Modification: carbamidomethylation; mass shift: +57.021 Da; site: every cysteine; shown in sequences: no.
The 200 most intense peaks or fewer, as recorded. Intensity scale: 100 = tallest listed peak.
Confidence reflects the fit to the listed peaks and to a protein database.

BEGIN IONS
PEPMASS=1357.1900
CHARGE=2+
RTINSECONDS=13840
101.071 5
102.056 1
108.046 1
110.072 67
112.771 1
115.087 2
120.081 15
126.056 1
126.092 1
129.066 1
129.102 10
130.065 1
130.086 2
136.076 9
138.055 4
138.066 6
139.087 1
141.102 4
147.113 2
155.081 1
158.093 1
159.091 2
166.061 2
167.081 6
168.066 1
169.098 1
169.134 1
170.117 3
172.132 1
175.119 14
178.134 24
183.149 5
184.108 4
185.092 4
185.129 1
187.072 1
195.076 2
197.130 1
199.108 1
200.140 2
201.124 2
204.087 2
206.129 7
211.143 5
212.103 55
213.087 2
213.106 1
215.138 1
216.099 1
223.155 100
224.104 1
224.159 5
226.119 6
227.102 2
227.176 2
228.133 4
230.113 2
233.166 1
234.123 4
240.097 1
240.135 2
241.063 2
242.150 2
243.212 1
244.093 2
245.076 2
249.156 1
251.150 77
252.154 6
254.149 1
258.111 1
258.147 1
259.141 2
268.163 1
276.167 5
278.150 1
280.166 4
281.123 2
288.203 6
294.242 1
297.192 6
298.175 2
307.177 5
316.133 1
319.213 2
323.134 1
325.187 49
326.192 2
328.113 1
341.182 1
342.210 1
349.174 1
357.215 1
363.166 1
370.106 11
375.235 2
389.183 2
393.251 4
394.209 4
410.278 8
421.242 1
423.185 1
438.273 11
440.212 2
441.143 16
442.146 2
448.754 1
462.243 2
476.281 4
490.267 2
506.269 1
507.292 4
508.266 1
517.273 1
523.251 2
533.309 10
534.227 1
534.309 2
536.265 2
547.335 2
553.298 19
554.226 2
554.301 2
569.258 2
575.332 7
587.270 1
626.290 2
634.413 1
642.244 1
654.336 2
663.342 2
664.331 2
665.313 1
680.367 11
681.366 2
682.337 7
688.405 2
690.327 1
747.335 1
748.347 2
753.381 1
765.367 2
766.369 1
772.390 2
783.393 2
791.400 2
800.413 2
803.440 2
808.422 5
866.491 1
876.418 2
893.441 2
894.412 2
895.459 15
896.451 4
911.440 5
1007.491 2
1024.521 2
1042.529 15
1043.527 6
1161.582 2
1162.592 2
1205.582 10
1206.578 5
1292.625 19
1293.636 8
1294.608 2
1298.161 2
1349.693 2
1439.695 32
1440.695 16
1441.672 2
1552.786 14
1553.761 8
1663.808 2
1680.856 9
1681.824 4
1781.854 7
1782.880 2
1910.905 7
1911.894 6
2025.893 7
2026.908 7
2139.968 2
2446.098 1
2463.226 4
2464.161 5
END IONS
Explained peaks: 175.12 = y1 +R; 276.17 = y2 +T; 375.24 = y3 +V; 476.28 = y4 +T; 533.31 = y5 +G; 680.37 = y6 +F; 808.42 = y7 +Q; 895.46 = y8 +S; 1042.53 = y9 +F; 1205.58 = y10 +Y; 1292.63 = y11 +S; 1439.70 = y12 +F; 1552.79 = y13 +I; 1680.86 = y14 +Q; 1781.85 = y15 +T; 1910.91 = y16 +E; 2463.23 = y21; 251.15 = b2 +HL; 462.24 = b4 +PN; 575.33 = b5 +L; 688.41 = b6 +L; 803.44 = b7 +D; 1161.58 = b10 +ETQ; 158.09 = y1-NH3; 259.14 = y2-NH3; 663.34 = y6-NH3; 791.40 = y7-NH3; 1024.52 = y9-H2O; 1663.81 = y14-NH3; 223.16 = a2; 547.34 = a5; 183.15 = LP-CO internal; 184.11 = PN-CO internal; 200.14 = NL-CO internal; 201.12 = TV internal; 211.14 = LP internal; 212.10 = PN internal; 216.10 = SQ internal; 227.18 = LL internal; 228.13 = NL internal; 230.11 = TQ internal; 240.14 = GTV-H2O internal; 242.15 = QI internal; 245.08 = DE internal; 258.15 = GTV internal; 325.19 = LPN internal; 363.17 = FSQ internal; 438.27 = LPNL internal; 490.27 = TQIF internal; 553.30 = PNLLD internal; 682.34 = PNLLDE internal; 101.07 = Imm-Q; 102.06 = Imm-E; 110.07 = Imm-H; 120.08 = Imm-F; 136.08 = Imm-Y; 213.11 = PN internal M+1; 224.16 = a2 M+1; 252.15 = b2 M+1; 326.19 = LPN internal M+1; 534.31 = y5 M+1; 554.30 = PNLLD internal M+1; 681.37 = y6 M+1; 1043.53 = y9 M+1; 1162.59 = b10 M+1; 1206.58 = y10 M+1; 1293.64 = y11 M+1; 1440.70 = y12 M+1; 1911.89 = y16 M+1
Potential peptides:
#1 HLPNLLDETQIFSYFSQFGTVTR (near certain)
Mods: none | Elemental formula: C125H185N31O37 | Monoisotopic mass: 2712.3548 Da | Precursor mass error: +3.9 ppm | Matched intensity: 69% | Backbone bonds with an ion: 20 of 22 | Protein: MKI67 FHA domain-interacting nucleolar phosphoprotein (NIFK, Q9BYG3) | Position in protein: 51-73 | Organism: Homo sapiens | Precursor neutral mass: 2712.365 Da

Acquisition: The sample was sourced from Homo sapiens. The study maps proteome changes in primary human peripheral blood mononuclear cells upon inflammatory stimulation and subsequent dexamethasone treatment. This dataset holds the nuclear protein fraction of untreated control cells from three donors, each split into four fractions and measured twice. Experimental condition: material: peripheral blood mononuclear cells; treatment: untreated control; extract: nuclear proteins; method: Q Exactive LC-MS/MS. Digestion enzyme: trypsin. Fragmentation: HCD.